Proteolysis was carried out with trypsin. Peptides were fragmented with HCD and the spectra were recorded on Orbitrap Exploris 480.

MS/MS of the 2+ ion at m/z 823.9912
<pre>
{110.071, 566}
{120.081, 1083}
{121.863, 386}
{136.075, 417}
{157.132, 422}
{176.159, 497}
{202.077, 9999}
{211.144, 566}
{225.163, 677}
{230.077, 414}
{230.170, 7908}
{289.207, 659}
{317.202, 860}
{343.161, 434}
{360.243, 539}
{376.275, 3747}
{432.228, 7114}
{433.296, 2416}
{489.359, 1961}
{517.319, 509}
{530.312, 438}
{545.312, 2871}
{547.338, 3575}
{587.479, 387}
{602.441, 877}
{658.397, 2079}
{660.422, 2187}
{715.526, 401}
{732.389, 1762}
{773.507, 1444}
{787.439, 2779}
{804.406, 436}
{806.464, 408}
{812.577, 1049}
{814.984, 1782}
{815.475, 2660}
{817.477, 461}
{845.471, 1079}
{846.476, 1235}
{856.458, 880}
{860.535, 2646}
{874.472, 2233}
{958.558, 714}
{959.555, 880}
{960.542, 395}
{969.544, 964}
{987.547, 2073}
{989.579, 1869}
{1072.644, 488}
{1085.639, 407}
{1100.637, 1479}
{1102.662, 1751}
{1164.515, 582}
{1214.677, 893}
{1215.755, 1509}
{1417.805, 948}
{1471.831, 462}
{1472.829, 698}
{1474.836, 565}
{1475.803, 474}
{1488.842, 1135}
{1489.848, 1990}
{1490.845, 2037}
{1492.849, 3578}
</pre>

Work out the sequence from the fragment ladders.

A neutral mass of 1645.968 Da follows from the precursor at m/z 823.9912 with charge 2+.

y ions read from the C-terminal end; the starting point is water plus a proton (19.018):
y1 376.275: +357.257 = K(+229.16)
y2 433.296: +57.021 = G
y3 547.338: +114.042 = N
y4 660.422: +113.084 = L/I
y5 773.507: +113.085 = L/I
y6 860.535: +87.028 = S
y7 989.579: +129.044 = E
y8 1102.662: +113.083 = L/I
y9 1215.755: +113.093 = L/I
Step from the final y ion to the whole peptide (MH+): 431.22 = perhaps D + S, after taking off the terminal +229.16 (order unknown)

Beginning at a proton (1.007), read the b ions from the N-terminus:
b1 317.202: +316.195 = S with the terminal +229.16
b2 432.228: +115.026 = D
b3 545.312: +113.084 = L/I
b4 658.397: +113.085 = L/I
b5 787.439: +129.042 = E
b6 874.472: +87.033 = S
b7 987.547: +113.075 = L/I
b8 1100.637: +113.090 = L/I
b9 1214.677: +114.040 = N
Step from the last b ion to MH+ less water: 414.29 = perhaps G + K(+229.16) (order unknown)

The match is (tmt)-SDILESLLNGK(tmt) (calculated mass 1645.966 Da). The masses do not tell L from I, so that choice is not read from the ladders.

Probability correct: 99%
Matched peaks: 230.170: cleaved tag, 289.207: a(1), 317.202: b(1), 376.275: y(1), 432.228: b(2), 433.296: y(2), 517.319: a(3), 530.312: y(3)-NH3, 545.312: b(3), 547.338: y(3), 658.397: b(4), 660.422: y(4), 773.507: y(5), 787.439: b(5), 814.984: precursor-H2O^2, 815.475: precursor-NH3^2, 846.476: a(6), 856.458: b(6)-H2O, 860.535: y(6), 874.472: b(6), 959.555: a(7), 969.544: b(7)-H2O, 987.547: b(7), 989.579: y(7), 1072.644: a(8), 1085.639: y(8)-NH3, 1100.637: b(8), 1102.662: y(8), 1214.677: b(9), 1215.755: y(9)